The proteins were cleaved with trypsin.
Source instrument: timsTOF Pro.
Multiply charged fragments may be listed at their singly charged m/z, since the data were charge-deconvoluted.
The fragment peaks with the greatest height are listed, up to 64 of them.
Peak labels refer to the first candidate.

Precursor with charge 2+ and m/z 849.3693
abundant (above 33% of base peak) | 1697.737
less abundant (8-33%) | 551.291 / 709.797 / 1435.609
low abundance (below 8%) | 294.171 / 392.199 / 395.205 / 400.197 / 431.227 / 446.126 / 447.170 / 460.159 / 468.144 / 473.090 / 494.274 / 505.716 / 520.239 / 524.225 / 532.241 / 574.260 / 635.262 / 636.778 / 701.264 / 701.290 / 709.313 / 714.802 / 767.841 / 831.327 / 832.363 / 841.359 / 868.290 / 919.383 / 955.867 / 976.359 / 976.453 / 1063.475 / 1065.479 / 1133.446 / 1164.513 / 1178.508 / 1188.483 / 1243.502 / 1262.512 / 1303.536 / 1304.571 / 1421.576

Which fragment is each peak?
395.205 -> y3 +YGR, 494.274 -> y4 +V, 551.291 -> y5 +G, 976.453 -> y8 +C[+57.0215]QH, 1063.475 -> y9 +S, 532.241 -> y9++, 1178.508 -> y10 +D, 1435.609 -> y12 +QE, 767.841 -> y13++ +V, 520.239 -> b4, 635.262 -> b5 +D, 1303.536 -> b11, 400.197 -> y7-NH3++, 709.313 -> y12-H2O++, 709.797 -> y12-NH3++, 1697.737 -> p

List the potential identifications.
YVQEDSC[+57.0215]QHGVYGR - 0.99

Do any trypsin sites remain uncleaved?
No missed sites.

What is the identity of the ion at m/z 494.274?
What appears at m/z 494.274 is y4, namely the last 4 residues (VYGR), charge 1+.

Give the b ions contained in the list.
b4, b5 and b11.

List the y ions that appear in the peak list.
y3, y4, y5, y8, y9, y10, y12 and y13.